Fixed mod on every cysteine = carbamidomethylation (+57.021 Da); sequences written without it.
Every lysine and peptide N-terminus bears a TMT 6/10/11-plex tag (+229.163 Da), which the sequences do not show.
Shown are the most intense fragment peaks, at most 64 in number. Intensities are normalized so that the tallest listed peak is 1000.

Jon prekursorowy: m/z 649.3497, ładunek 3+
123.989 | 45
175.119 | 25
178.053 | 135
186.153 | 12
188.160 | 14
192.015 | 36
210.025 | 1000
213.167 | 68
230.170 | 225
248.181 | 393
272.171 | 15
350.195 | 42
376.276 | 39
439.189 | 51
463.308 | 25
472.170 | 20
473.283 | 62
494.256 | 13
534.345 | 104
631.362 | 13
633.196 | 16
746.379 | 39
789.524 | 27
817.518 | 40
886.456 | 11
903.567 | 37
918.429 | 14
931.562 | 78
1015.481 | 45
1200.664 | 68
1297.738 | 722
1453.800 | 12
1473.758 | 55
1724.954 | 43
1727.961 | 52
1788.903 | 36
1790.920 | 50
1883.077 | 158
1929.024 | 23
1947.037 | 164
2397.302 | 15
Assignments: 175.119 = y1, 230.170 = tag ion, 473.283 = y4, 746.379 = y7, 789.524 = a3, 817.518 = b3, 903.567 = a4, 918.429 = y9, 931.562 = b4, 1015.481 = y10, 1200.664 = b7, 1473.758 = b10
Candidates:
1. KTENPGDASDLQGR, very likely, 90%
Chemical formula: C75[13C]8H138N22[15N]2O29
Share of listed intensity explained: 18%
Cleavages seen: 6 of 13
Peptide ends: one end was not made by the enzyme
Order taken from the database: K1-E3, G6-D7, A8-D10, L11-G13

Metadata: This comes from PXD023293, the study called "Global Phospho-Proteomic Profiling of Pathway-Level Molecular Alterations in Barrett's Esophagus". organism=Homo sapiens. Recorded for this sample: material: esophageal biopsy; multiplexed: Barrett's esophagus, paired adjacent normal and non-Barrett's control biopsies. Peptides were generated by digestion with trypsin. The mass spectrometer was Q Exactive HF-X. Fragment peaks have been charge-reduced to 1+ wherever their charge could be determined.